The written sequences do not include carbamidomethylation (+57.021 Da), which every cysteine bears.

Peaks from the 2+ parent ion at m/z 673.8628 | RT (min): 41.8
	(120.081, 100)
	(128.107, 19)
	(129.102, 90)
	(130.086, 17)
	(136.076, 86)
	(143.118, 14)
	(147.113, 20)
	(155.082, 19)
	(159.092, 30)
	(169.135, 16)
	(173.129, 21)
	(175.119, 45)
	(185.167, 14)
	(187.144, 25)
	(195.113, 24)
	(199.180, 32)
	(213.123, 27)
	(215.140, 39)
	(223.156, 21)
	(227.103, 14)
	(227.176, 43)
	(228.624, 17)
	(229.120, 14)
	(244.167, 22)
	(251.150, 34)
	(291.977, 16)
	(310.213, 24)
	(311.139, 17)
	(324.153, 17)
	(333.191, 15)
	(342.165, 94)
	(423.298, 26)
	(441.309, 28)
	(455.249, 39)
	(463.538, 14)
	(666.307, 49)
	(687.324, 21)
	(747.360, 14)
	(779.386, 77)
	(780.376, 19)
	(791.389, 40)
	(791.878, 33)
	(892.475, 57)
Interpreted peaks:
342.165: b3
779.386: y7
892.475: y8
666.307: y6
175.119: y1
455.249: b4
441.309: int. LILT
213.123: b2
195.113: b2-H2O
128.107: a1
324.153: b3-H2O
Candidate peptides: {"[Acetyl]-LGELILTSESSR": "85%", "none of these": "15%"}
Chemical formula: C57H99N15O22
Theoretical neutral mass: 1345.7089 Da
Precursor mass error: +1.6 ppm
Share of listed intensity explained: 34%
Bond coverage: 6 of 11
From protein: Large ribosomal subunit protein mL62 (MRPL58, Q14197)
Protein positions: 130-141

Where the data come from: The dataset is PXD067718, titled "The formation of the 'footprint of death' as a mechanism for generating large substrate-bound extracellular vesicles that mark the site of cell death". Taxon: Homo sapiens. Sample details: strain: A431; treatment: BH3-mimetic cocktail (ABT-737 plus S63845); dose: 2.5 µM ABT-737, 0.5 µM S63845. Protease used: trypsin. How were the spectra acquired? On Orbitrap Eclipse, using HCD.